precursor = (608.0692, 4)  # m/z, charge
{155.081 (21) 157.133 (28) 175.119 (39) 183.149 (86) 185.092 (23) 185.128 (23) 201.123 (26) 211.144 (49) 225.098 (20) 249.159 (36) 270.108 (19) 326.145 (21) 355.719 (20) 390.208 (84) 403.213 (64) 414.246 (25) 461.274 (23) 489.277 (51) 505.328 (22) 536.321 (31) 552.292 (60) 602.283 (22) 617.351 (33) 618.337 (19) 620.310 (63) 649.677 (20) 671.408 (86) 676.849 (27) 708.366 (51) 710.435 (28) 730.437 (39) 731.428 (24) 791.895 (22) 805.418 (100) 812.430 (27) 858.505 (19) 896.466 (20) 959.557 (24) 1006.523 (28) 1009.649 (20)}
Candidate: LDIGADGLKTGHTAEAGYGLVGSAR (prob. 0.60)
Measured neutral mass: 2428.248 Da
What each peak is: 175.119 -> y1, 390.208 -> y4, 489.277 -> y5, 805.418 -> y8-NH3, 403.213 -> y8-NH3++, 201.123 -> a2

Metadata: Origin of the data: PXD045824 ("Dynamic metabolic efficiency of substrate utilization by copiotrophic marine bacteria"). The study's record names Alteromonas macleodii and Ruegeria pomeroyi DSS-3. Conditions of this sample: strain: DSS-3; material: cells; medium: acetate. The protease here was trypsin. MS instrument: Orbitrap Fusion.